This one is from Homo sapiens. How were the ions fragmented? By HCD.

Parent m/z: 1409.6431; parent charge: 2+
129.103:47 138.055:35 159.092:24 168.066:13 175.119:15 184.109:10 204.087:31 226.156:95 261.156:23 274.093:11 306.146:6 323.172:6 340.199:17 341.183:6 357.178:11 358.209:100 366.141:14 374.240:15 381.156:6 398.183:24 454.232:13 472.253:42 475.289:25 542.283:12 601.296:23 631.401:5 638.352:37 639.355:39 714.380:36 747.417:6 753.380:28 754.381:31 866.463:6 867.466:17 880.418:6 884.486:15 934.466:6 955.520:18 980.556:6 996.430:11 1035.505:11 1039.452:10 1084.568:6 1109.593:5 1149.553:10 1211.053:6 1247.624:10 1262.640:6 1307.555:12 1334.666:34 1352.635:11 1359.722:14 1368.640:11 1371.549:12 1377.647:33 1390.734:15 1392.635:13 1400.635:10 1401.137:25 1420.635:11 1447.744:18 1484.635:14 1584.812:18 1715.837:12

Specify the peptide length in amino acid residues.
A total of 24 residues.

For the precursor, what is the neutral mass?
Applying (m/z − 1.00728) × 2 yields 2817.272 Da.

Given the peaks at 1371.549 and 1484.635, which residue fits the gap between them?
Subtraction gives 113.086, which matches the residue mass of leucine or isoleucine (L/I) (113.084).

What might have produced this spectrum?
NPWSM(+15.99)DENLMHISYEAGILENPKN - probable, 95%; NPWSMDENLM(+15.99)HISYEAGILENPKN - outside chance, 5%
Same sequence; the site is what is uncertain.

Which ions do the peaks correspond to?
159.09 [immonium W], 184.11 [a2], 226.16 [internal PK], 261.16 [y2], 340.20 [y3-H2O], 341.18 [y3-NH3], 357.18 [internal ENL], 358.21 [y3], 381.16 [b3-NH3], 398.18 [b3], 454.23 [internal LENP], 472.25 [y4], 601.30 [y5], 714.38 [y6], 867.47 [y8-NH3], 884.49 [y8], 955.52 [y9], 996.43 [b17++], 1039.45 [b9-CH4SO], 1084.57 [y10], 1211.05 [y21++], 1247.62 [y11], 1307.56 [b11-CH4SO], 1334.67 [y12], 1352.64 [y23++], 1371.55 [b11], 1377.65 [prec-CH4SO++], 1400.64 [prec-H2O++], 1401.14 [prec-NH3++], 1420.64 [b12-CH4SO], 1447.74 [y13], 1484.64 [b12], 1584.81 [y14], 1715.84 [y15]